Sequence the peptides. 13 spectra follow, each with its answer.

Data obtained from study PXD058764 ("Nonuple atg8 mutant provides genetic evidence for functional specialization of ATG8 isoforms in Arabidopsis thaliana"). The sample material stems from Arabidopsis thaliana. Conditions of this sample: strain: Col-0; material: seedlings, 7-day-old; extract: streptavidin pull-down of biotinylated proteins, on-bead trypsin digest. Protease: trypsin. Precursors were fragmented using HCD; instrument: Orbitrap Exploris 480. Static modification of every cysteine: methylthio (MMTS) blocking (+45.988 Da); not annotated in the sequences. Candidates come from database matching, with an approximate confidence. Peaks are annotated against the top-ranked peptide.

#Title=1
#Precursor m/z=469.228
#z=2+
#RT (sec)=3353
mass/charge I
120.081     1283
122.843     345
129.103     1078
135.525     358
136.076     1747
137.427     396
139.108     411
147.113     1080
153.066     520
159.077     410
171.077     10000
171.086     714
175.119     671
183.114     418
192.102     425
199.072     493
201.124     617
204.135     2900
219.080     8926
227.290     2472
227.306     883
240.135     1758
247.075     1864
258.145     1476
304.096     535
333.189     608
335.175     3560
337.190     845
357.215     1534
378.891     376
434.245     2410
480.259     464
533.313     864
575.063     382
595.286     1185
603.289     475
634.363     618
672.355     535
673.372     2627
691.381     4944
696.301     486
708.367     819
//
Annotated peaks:
y1-H2O	129.103
y1	147.113
int. GT	159.077
int. TV-H2O	183.114
int. TV	201.124
y2	204.135
a2	219.080
int. GTV-H2O	240.135
b2	247.075
int. GTV	258.145
b3	304.096
y3	335.175
y7-H2O^2+	337.190
int. GTVV	357.215
y4	434.245
y5	533.313
y6	634.363
y7-H2O	673.372
y7	691.381
Rank 1: DMGTVVMGK
Estimated confidence: 99%
Theoretical neutral mass: 936.4409 Da; Measured neutral mass: 936.441 Da; Residues the ladder does not order: D1-M2

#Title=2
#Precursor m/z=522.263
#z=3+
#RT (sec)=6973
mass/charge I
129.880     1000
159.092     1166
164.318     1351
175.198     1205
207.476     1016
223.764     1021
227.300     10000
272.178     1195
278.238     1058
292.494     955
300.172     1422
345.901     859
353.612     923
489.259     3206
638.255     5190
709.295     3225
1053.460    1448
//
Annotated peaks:
imm(W)	159.092
a2	272.178
b2	300.172
y4	489.259
y5	638.255
y6	709.295
y10	1053.460
Rank 1: LWLVSSGLACGAWR
Estimated confidence: 90%
Theoretical neutral mass: 1563.7690 Da; Measured neutral mass: 1563.767 Da; Residues the ladder does not order: L1-W2, L3-V4, S5-L8, G11-R14

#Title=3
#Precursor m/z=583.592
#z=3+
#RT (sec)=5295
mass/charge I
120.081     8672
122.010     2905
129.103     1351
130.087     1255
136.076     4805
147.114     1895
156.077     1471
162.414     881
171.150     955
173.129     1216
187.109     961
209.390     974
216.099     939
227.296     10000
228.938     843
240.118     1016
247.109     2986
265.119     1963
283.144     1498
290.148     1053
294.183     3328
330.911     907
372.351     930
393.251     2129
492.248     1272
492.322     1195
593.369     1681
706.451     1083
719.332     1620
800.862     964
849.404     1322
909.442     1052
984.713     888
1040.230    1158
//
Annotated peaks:
imm(F)	120.081
y1-H2O	129.103
y1-NH3	130.087
imm(Y)	136.076
y1	147.114
a2	265.119
y2	294.183
y3	393.251
y4	492.322
y5	593.369
y6	706.451
Rank 1: EYCDGNNNSLTVVFK
Estimated confidence: 90%
Theoretical neutral mass: 1747.7546 Da; Measured neutral mass: 1747.754 Da; Residues the ladder does not order: E1-S9

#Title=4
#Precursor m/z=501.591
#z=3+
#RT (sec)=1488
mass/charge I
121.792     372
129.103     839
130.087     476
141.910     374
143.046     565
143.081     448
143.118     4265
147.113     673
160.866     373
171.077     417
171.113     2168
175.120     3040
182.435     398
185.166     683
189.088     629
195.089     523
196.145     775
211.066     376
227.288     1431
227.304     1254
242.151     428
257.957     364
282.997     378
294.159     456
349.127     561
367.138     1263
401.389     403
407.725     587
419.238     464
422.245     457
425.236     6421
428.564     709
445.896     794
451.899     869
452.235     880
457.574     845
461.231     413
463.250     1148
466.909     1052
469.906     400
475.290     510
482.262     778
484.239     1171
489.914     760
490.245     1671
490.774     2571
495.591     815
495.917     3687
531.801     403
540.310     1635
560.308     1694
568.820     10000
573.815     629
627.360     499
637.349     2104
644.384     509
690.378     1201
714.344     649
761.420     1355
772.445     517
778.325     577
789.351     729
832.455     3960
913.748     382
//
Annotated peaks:
y1	175.120
int. HGV	294.159
b3-H2O	349.127
b3	367.138
y7^2+	422.245
y11^3+	425.236
y12^3+	463.250
y8-NH3^2+	482.262
y8^2+	490.774
p-H2O^3+	495.591
p-NH3^3+	495.917
y9-NH3^2+	531.801
y9^2+	540.310
y10-NH3^2+	560.308
y10^2+	568.820
y5-NH3	627.360
y11^2+	637.349
y5	644.384
y6	772.445
Rank 1: DNHGVHAQEALRR
Estimated confidence: 99%
Theoretical neutral mass: 1501.7498 Da; Measured neutral mass: 1501.751 Da; Residues the ladder does not order: E9-R12

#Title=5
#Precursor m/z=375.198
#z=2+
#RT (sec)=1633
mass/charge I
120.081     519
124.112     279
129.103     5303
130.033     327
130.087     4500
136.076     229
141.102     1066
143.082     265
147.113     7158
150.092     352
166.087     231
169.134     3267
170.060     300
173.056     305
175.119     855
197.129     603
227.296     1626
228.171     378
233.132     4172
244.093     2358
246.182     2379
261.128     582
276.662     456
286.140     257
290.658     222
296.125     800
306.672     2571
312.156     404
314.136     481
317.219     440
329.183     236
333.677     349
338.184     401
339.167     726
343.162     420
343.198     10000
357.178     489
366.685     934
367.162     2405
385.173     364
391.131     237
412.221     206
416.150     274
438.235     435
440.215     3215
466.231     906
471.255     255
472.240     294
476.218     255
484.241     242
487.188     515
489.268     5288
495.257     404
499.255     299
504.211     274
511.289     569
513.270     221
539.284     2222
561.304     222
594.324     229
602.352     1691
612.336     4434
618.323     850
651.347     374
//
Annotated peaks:
y1-H2O	129.103
y1-NH3	130.087
y1	147.113
b2-CH4SO	197.129
y2-H2O	228.171
a2	233.132
int. DGA	244.093
y2	246.182
b2	261.128
int. LDG	286.140
b3-CH4SO	312.156
y3	317.219
int. DGAV	343.162
p-CH4SO^2+	343.198
int. LDGA	357.178
p-NH3^2+	366.685
b5-CH4SO	440.215
y5-H2O	471.255
y5-NH3	472.240
a5	476.218
y5	489.268
b5	504.211
b6-CH4SO	539.284
y6	602.352
Rank 1: M[+15.9949]LDGAVK
Estimated confidence: 98%
Theoretical neutral mass: 748.3789 Da; Measured neutral mass: 748.381 Da; Residues the ladder does not order: D3-G4

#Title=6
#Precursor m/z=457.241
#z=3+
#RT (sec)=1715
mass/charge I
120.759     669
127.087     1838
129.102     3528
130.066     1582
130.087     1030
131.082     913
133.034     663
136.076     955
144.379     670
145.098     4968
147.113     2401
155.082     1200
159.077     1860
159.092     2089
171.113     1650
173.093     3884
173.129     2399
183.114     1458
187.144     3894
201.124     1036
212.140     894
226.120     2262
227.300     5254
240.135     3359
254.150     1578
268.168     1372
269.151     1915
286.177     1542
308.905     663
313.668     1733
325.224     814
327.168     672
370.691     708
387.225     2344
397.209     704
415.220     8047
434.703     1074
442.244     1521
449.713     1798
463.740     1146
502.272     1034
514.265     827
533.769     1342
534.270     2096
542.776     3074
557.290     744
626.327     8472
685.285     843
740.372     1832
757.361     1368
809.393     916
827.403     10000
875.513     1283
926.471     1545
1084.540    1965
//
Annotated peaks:
y1-H2O	129.102
y1-NH3	130.087
int. GT-CO	131.082
a2	145.098
y1	147.113
b2-H2O	155.082
int. GT	159.077
int. IG	171.113
b2	173.093
int. TV-CO	173.129
int. TV-H2O	183.114
int. TV	201.124
b3-H2O	268.168
b3	286.177
y6^2+	313.668
y7^2+	370.691
y4	442.244
y9^2+	463.740
y10^2+	514.265
y11-H2O^2+	533.769
y11^2+	542.776
y6	626.327
y7	740.372
y8-H2O	809.393
y8	827.403
y9	926.471
y11	1084.540
Rank 1: ATIGTVSNPSHGTK
Estimated confidence: 99%
Theoretical neutral mass: 1368.6997 Da; Measured neutral mass: 1368.701 Da; Residues the ladder does not order: A1-T2, P9-S10, H11-T13

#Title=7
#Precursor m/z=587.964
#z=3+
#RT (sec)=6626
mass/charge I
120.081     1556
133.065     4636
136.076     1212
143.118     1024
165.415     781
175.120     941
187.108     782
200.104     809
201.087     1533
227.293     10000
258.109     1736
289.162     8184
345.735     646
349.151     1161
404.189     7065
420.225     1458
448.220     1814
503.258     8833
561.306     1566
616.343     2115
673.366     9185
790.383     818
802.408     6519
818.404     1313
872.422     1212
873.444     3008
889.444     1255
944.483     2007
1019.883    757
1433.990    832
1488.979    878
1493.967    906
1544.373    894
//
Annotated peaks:
imm(F)	120.081
y1	175.120
b2	187.108
int. QA	200.104
int. AE	201.087
int. EQ	258.109
y3	289.162
int. SNF	349.151
y4	404.189
a4	420.225
b4	448.220
y5	503.258
b5	561.306
y6	616.343
y7	673.366
y8	802.408
b7	818.404
b8-NH3	872.422
y9	873.444
b8	889.444
y10	944.483
Rank 1: VSNFLEQAAEGLVDGGR
Estimated confidence: 99%
Theoretical neutral mass: 1760.8693 Da; Measured neutral mass: 1760.870 Da; Residues the ladder does not order: V1-S2, N3-F4, E6-Q7

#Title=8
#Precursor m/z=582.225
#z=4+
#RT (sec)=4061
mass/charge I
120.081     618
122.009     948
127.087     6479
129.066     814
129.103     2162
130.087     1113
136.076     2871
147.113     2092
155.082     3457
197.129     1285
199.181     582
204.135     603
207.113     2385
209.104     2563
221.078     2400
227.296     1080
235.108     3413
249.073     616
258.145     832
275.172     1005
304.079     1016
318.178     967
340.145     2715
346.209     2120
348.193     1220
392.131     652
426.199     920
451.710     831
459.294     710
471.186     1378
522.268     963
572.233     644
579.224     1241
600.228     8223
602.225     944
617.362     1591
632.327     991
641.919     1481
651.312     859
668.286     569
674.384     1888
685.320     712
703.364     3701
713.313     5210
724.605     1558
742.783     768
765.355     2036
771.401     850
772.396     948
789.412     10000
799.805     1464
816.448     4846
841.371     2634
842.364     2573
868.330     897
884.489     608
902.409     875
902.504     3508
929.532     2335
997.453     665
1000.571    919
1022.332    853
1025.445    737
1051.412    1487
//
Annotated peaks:
imm(F)	120.081
a2	127.087
y1-H2O	129.103
y1-NH3	130.087
y1	147.113
b2	155.082
y2	204.135
b3	304.079
y4	318.178
y9^2+	451.710
y6	522.268
y16^3+	579.224
y18^3+	641.919
y7	651.312
y13^2+	668.286
y20^3+	724.605
y14^2+	742.783
y8	765.355
y15^2+	799.805
y16^2+	868.330
y9	902.409
y10	1051.412
Rank 1: GPCVSTHNCANVCHNEGFGGGK
Estimated confidence: 99%
Theoretical neutral mass: 2324.8676 Da; Protein: Defensin-like protein 1 (PDF2.3, Q9ZUL7); Position in protein: 42-63; Taxon: Arabidopsis thaliana; Measured neutral mass: 2324.871 Da; Residues the ladder does not order: G1-P2, S5-T6, A10-V12, G17-F18

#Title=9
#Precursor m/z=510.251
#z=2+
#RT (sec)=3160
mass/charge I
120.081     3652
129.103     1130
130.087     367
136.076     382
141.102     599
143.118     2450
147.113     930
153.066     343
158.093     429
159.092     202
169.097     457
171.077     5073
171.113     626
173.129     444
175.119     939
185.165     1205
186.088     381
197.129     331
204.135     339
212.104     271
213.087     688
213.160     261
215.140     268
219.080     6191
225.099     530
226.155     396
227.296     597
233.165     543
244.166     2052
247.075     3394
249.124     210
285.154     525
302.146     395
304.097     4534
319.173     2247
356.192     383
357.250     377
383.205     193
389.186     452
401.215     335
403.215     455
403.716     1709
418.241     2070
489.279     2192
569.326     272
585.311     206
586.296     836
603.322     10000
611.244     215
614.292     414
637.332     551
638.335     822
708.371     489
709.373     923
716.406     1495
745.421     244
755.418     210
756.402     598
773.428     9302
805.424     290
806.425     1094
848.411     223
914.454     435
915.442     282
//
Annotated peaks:
int. GI-CO	143.118
y1-NH3	158.093
int. GI	171.113
y1	175.119
int. NA	186.088
a2	219.080
b2	247.075
int. GIN	285.154
y3-NH3	302.146
b3	304.097
y3	319.173
int. GINA	356.192
y4-NH3	401.215
y4	418.241
y5	489.279
y6-H2O	585.311
y6-NH3	586.296
y6	603.322
y7	716.406
y8-H2O	755.418
y8-NH3	756.402
y8	773.428
Rank 1: DMGINAVGSR
Estimated confidence: 99%
Theoretical neutral mass: 1018.4866 Da; Measured neutral mass: 1018.487 Da; Residues the ladder does not order: D1-M2, G8-S9

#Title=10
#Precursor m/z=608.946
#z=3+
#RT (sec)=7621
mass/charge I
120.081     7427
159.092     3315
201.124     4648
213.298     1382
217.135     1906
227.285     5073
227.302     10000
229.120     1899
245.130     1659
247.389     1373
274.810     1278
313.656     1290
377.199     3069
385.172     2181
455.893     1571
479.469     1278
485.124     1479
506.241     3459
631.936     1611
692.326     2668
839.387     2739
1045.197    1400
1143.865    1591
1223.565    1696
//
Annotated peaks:
imm(F)	120.081
imm(W)	159.092
a2	201.124
int. PF-CO	217.135
b2	229.120
int. PF	245.130
y3	377.199
int. PTAD	385.172
y4	506.241
y5	692.326
y6	839.387
y10	1223.565
Rank 1: DLPFEPTADFWEAMR
Estimated confidence: 90%
Theoretical neutral mass: 1823.8189 Da; Measured neutral mass: 1823.816 Da; Residues the ladder does not order: D1-L2, P3-E5, P6-D9, A13-R15

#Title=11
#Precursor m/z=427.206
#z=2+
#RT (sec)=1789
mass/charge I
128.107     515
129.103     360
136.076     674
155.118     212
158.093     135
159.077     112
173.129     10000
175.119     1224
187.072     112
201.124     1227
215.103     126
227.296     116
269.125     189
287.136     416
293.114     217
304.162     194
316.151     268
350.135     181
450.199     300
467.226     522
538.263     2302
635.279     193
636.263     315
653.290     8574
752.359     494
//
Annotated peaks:
imm(Y)	136.076
y1-NH3	158.093
int. DA-CO	159.077
a2	173.129
y1	175.119
int. DA	187.072
b2	201.124
int. VD	215.103
y2-NH3	287.136
int. YE	293.114
y2	304.162
b3	316.151
int. DAY	350.135
y3-NH3	450.199
y3	467.226
y4	538.263
y5-H2O	635.279
y5-NH3	636.263
y5	653.290
y6	752.359
Rank 1: TVDAYER
Estimated confidence: 99%
Theoretical neutral mass: 852.3977 Da; Measured neutral mass: 852.397 Da; Residues the ladder does not order: none

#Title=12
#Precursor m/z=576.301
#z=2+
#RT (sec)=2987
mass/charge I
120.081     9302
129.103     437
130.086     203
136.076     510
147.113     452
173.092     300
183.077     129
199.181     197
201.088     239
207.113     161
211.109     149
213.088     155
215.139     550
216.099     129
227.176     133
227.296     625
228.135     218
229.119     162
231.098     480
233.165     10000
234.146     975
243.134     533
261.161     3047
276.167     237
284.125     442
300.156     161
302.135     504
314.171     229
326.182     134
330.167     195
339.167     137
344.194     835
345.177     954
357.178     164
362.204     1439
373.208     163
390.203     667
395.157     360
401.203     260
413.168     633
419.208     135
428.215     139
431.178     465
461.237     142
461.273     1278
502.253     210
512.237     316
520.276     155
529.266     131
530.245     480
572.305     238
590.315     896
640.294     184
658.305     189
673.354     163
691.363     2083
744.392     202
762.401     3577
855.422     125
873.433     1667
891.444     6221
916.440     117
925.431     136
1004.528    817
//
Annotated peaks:
imm(F)	120.081
y1-H2O	129.103
y1-NH3	130.086
y1	147.113
int. AT	173.092
int. EA-H2O	183.077
int. EA	201.088
int. EV-H2O	211.109
int. TE-H2O	213.088
int. LE-CO	215.139
int. QS	216.099
int. VQ	228.135
int. EV	229.119
int. TE	231.098
a2	233.165
y2	234.146
int. LE	243.134
b2	261.161
int. EAT-H2O	284.125
int. EAT	302.135
int. LEA	314.171
int. TEV	330.167
int. EVQ-H2O	339.167
y3-H2O	344.194
y3-NH3	345.177
int. EVQ	357.178
y3	362.204
b3	390.203
int. ATEV	401.203
int. EATE	431.178
b4	461.237
y4	461.273
y5-H2O	572.305
y5	590.315
y6-H2O	673.354
y6	691.363
y7-H2O	744.392
y7	762.401
y8-H2O	873.433
y8	891.444
y9	1004.528
Rank 1: FLEATEVQSK
Estimated confidence: 99%
Theoretical neutral mass: 1150.5870 Da; Measured neutral mass: 1150.587 Da; Residues the ladder does not order: none

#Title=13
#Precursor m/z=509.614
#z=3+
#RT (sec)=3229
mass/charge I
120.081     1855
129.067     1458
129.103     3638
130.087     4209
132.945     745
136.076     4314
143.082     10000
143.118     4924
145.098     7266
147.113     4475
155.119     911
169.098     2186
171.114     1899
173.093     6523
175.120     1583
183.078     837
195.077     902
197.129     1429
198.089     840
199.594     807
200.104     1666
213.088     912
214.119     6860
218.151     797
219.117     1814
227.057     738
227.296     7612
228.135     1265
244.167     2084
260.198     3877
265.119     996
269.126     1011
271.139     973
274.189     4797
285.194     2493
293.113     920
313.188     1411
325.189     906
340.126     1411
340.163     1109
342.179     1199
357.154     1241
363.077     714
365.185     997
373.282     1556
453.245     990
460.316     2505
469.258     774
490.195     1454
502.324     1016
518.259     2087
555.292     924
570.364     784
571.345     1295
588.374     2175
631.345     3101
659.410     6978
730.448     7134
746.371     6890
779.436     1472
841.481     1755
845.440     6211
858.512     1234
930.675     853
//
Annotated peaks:
y1-H2O	129.103
y1-NH3	130.087
b2	143.082
y1	147.113
b3	214.119
int. AVG	228.135
y2	260.198
int. QAA	271.139
a4	285.194
b4	313.188
int. VGAN	342.179
int. NNQ	357.154
y3	373.282
y4	460.316
b7	555.292
y5-H2O	570.364
y5-NH3	571.345
y5	588.374
y6	659.410
y7	730.448
y8-NH3	841.481
y8	858.512
Rank 1: AAAVGANNQAAQSILK
Estimated confidence: 99%
Theoretical neutral mass: 1525.8213 Da; Measured neutral mass: 1525.820 Da; Residues the ladder does not order: G5-N7